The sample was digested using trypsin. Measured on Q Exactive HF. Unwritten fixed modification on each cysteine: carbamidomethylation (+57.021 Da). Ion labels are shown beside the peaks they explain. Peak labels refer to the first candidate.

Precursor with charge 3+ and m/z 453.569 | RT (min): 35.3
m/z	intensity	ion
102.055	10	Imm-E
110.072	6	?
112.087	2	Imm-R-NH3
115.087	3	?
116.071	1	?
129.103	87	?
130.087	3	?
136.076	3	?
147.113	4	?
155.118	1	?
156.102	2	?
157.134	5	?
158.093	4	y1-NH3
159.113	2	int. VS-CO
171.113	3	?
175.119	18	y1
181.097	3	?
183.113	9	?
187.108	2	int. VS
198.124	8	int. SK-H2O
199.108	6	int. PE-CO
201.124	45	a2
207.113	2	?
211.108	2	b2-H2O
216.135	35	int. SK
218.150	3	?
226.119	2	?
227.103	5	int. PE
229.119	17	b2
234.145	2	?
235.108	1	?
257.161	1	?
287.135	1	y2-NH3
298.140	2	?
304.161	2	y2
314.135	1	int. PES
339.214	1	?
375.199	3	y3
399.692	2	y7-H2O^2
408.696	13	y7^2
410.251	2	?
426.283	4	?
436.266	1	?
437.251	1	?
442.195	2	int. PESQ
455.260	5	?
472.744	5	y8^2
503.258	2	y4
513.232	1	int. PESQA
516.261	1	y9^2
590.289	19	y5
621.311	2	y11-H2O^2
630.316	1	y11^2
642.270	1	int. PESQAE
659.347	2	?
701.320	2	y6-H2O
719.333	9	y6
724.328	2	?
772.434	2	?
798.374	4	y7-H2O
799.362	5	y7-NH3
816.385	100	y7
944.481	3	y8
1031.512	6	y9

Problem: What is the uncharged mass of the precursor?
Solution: 1357.685 Da, which is the difference m/z − 1.00728 multiplied by 3.

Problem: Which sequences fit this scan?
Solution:
1) VEVSKPESQAER (0.99)

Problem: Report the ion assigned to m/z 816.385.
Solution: What appears at m/z 816.385 is y7, namely the last 7 residues (PESQAER), charge 1+.